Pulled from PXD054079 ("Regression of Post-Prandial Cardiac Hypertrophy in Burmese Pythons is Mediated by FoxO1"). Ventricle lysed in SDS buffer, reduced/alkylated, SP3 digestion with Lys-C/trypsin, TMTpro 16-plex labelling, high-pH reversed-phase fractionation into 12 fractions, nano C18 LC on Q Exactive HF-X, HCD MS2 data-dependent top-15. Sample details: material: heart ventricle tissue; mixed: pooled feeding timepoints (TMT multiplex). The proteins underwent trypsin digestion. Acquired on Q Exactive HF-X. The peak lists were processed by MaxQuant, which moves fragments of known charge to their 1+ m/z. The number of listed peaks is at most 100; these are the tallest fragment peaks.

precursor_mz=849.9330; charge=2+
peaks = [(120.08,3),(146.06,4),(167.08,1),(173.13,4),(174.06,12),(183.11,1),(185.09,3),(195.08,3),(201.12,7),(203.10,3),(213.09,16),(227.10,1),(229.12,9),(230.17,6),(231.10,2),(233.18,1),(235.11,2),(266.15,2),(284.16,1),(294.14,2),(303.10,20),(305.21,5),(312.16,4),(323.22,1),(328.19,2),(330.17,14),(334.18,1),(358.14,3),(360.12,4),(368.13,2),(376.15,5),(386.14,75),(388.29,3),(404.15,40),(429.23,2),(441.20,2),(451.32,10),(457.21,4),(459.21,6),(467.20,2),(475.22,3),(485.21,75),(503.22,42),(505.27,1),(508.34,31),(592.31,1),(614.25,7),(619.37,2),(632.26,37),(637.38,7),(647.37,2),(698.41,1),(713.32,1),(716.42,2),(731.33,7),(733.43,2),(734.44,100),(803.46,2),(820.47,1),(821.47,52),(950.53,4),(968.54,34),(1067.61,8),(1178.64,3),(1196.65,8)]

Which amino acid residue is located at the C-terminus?
The residue is lysine (K).

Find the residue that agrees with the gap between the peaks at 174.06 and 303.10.
The difference is 129.04, which corresponds to glutamate (E), residue mass 129.04.

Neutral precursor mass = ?
1697.851 Da, where the mass equals 2 times (m/z − 1.00728).

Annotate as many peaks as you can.
y4+: 734.44
b3-H2O+: 386.14
b4-H2O+: 485.21
y5+: 821.47
b4+: 503.22
b3+: 404.15
b5+: 632.26
y6+: 968.54
y2+: 508.34
b2+: 303.10
int. ET-H2O: 213.09
int. ETV: 330.17
b1+: 174.06
y1+: 451.32
int. VE: 229.12
y7+: 1067.61
y8+: 1196.65
y3+: 637.38
int. TV: 201.12
b6+: 731.33
b5-H2O+: 614.25
int. ETVE: 459.21
tag ion: 305.21
a3+: 376.15
int. ETV-H2O: 312.16
int. TV-CO: 173.13
y6-H2O+: 950.53
a1+: 146.06
int. ET-CO: 203.10
int. SP: 185.09
y8-H2O+: 1178.64
F immonium: 120.08
a4+: 475.22
y4-H2O+: 716.42
int. ET: 231.10
int. VEV: 328.19
int. FS: 235.11
int. TVEV: 429.23
y5-H2O+: 803.46
y3-H2O+: 619.37
int. PE: 227.10
int. VFS: 334.18
int. SP-H2O: 167.08
b6-H2O+: 713.32
int. TV-H2O: 183.11

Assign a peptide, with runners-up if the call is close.
1) [Acetyl]-METVEVFSPEGK[TMTpro] 0.99

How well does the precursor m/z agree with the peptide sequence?
The calculated m/z equals 849.9326; accordingly, the error equals +0.5 ppm.

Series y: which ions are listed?
y1, y2, y3, y4, y5, y6, y7 and y8.

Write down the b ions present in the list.
b1, b2, b3, b4, b5 and b6.

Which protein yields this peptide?
[histone H3]-lysine(4) N-trimethyltransferase (SMYD1, A0A9F2WFV7), residues 1 to 12.